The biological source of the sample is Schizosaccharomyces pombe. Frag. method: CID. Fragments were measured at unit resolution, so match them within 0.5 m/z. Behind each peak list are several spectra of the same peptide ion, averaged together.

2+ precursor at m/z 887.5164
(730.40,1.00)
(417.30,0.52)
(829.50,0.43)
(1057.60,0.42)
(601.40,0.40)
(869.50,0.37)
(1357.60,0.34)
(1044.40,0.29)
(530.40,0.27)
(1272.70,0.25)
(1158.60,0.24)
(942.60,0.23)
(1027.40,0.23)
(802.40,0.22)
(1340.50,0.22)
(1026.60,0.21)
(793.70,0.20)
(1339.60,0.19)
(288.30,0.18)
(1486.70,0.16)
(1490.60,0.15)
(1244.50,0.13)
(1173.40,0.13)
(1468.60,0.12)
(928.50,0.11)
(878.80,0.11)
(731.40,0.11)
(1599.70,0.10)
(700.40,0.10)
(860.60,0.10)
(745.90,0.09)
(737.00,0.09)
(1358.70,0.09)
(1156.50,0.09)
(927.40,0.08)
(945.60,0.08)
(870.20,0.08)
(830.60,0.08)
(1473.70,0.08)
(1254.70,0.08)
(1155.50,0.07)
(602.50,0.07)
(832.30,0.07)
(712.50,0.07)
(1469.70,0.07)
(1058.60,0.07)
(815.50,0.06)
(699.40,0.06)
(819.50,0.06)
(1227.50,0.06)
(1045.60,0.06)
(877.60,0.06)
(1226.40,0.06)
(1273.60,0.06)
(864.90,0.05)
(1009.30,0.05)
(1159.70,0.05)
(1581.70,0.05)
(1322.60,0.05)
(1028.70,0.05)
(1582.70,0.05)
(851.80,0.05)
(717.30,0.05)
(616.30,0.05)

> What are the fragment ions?
288.30 (y2), 417.30 (b3), 530.40 (b4), 712.50 (b6-H2O), 730.40 (b6), 731.40 (b6 13C), 815.50 (a7), 1026.60 (y10-H2O), 1044.40 (y10), 1045.60 (y10 13C), 1227.50 (y12-NH3), 1244.50 (y12), 1357.60 (y13), 1358.70 (y13 13C), 1468.60 (b14-H2O), 1486.70 (b14), 1581.70 (b15-H2O), 1599.70 (b15)

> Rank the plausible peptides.
LM[Oxidation]RLSILDASSIGLIR [near certain, 98%]

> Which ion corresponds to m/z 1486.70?
For m/z 1486.70, the assignment is b14: the first 14 residues (LMRLSILDASSIGL), charge 1+.